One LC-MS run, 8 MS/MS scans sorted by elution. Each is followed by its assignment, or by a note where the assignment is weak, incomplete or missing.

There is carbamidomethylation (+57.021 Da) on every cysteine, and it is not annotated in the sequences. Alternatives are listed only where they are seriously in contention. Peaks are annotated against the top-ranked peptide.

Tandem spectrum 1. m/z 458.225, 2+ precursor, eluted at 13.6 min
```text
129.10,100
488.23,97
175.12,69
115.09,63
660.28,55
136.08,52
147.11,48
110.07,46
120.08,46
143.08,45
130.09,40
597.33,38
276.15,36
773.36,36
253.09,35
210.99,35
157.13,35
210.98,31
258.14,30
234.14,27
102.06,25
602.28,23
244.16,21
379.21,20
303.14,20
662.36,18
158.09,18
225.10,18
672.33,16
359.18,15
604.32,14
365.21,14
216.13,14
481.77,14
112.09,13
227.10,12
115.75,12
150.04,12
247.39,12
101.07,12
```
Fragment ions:
m/z 129.10: y1-H2O
m/z 488.23: y4
m/z 115.09: a2
m/z 660.28: y6
m/z 147.11: y1
m/z 143.08: b2
m/z 130.09: y1-NH3
m/z 276.15: y2
m/z 773.36: y7
m/z 258.14: y2-H2O
m/z 102.06: immonium E
Assignment: AALGDPDEK (high)
Bonds covered: 5 of 8 | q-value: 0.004

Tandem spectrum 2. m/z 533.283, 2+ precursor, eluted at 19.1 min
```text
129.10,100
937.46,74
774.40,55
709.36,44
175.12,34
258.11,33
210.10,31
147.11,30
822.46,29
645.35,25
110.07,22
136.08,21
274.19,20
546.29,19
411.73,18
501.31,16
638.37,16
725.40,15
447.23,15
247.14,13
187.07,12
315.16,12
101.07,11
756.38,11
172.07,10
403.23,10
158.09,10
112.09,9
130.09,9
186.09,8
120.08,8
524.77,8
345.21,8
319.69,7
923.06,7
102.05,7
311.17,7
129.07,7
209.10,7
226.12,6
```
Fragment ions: no ion series assigned
Assignment: unidentified

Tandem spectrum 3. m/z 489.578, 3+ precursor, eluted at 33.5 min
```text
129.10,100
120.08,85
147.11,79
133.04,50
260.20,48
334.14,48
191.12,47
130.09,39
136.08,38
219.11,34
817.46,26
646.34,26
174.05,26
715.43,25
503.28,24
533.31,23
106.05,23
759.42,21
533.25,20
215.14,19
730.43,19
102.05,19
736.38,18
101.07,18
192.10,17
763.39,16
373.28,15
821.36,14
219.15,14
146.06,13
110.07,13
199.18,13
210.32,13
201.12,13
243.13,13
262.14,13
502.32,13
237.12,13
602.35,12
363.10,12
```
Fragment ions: no ion series assigned
Assignment: no reliable match

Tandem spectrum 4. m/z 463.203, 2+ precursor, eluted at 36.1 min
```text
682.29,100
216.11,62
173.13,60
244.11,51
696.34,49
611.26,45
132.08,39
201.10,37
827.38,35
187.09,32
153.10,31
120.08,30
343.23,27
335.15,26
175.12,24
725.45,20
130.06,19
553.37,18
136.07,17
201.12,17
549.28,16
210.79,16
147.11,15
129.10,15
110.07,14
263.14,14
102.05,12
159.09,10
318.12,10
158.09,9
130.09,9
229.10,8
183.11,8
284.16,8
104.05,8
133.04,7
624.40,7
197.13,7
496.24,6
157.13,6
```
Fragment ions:
m/z 682.29: y5
m/z 216.11: a2
m/z 244.11: b2
m/z 611.26: y4
m/z 120.08: immonium F
m/z 335.15: y2
m/z 175.12: y1
m/z 102.05: immonium E
m/z 159.09: immonium W
m/z 318.12: y2-NH3
m/z 158.09: y1-NH3
m/z 133.04: immonium C(cam)
Assignment: GWAFECR (low)

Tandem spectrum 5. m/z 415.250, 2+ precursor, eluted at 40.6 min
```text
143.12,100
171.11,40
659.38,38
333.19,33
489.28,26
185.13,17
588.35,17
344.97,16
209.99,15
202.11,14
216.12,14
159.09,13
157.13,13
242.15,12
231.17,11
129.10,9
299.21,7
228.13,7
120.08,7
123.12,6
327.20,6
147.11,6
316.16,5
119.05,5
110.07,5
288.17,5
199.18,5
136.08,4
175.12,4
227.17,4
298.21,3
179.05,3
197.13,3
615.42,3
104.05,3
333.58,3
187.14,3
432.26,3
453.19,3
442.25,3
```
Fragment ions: no ion series assigned
Assignment: none found

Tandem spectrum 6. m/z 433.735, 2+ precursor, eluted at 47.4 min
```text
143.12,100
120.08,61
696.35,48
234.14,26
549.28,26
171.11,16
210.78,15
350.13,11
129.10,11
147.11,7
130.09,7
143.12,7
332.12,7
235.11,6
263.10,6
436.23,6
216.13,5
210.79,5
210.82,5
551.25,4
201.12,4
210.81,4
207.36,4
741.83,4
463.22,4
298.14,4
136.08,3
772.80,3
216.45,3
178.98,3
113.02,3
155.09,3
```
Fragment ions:
m/z 143.12: a2
m/z 120.08: immonium F
m/z 696.35: y6
m/z 234.14: y2
m/z 549.28: y5
m/z 171.11: b2
m/z 350.13: internal FDS
m/z 129.10: y1-H2O
m/z 147.11: y1
m/z 130.09: y1-NH3
m/z 332.12: internal FDS-H2O
m/z 235.11: internal FD-CO
m/z 263.10: internal FD
m/z 216.13: y2-H2O
m/z 201.12: internal SL
m/z 463.22: internal LFDS
Assignment: GLFDSLSK (moderate)

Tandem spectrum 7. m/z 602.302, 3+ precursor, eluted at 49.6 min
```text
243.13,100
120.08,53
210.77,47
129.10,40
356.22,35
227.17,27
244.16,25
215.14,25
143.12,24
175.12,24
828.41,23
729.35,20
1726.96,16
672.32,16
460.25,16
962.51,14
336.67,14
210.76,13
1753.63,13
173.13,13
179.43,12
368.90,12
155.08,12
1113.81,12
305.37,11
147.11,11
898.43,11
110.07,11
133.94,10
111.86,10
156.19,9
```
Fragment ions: no ion series assigned
Assignment: no peptide assigned

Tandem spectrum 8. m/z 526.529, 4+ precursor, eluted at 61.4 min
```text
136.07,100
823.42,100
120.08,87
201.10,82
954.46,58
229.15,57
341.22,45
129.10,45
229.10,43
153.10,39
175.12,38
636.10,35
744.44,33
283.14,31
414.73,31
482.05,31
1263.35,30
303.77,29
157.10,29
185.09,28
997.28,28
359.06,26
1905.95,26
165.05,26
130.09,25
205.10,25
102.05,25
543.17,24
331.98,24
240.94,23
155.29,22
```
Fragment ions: no ion series assigned
Assignment: unassigned

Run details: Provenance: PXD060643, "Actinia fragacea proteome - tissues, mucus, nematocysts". Species of origin: Actinia fragacea. Experimental condition: extract: SDT buffer protein extract, trypsin digest. For digestion, trypsin was used. Instrument | Q Exactive HF.